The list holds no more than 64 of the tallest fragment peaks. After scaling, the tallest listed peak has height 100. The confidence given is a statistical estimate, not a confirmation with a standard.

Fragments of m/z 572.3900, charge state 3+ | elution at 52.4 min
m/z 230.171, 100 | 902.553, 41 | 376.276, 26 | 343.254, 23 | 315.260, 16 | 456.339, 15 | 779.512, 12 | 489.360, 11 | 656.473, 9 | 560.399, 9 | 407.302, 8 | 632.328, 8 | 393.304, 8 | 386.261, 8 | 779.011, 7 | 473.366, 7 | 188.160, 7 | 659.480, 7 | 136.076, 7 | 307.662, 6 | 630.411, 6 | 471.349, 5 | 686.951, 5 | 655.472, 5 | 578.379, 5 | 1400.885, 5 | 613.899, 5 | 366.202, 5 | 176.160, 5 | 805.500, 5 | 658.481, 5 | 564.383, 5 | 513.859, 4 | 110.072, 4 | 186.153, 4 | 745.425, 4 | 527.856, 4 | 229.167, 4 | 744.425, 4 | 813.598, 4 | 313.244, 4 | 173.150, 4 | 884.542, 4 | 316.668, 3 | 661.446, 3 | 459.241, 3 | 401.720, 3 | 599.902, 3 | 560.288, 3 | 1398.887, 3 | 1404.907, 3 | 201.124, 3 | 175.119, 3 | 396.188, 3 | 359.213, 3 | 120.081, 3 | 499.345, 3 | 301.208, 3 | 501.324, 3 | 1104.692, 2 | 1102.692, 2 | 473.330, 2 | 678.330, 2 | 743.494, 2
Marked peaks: 376.276 -> y1, 489.360 -> y2, 560.399 -> y3, 661.446 -> y4, 805.500 -> y6, 902.553 -> y7, 630.411 -> y8 2+, 686.951 -> y9 2+, 343.254 -> b1, 456.339 -> b2, 813.598 -> b3, 407.302 -> b3 2+, 527.856 -> b6 2+, 578.379 -> b7 2+, 613.899 -> b8 2+, 471.349 -> y2-H2O, 884.542 -> y7-H2O, 315.260 -> a1, 230.171 -> whole tag
Peptide candidates:
- [+229.1629]-ILK[+229.1629]PGSTALK[+229.1629] (90%)
Chemical formula: C71[13C]12H146N15[15N]3O19; Precursor error: +9.1 ppm; Matched intensity: 59%; Neutral mass: 1714.148 Da

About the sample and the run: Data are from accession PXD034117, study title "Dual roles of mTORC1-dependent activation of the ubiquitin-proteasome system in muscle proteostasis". Species: Mus musculus. The sample: material: skeletal muscle. The enzyme used for digestion was trypsin. Mass spectrometer: Q Exactive HF.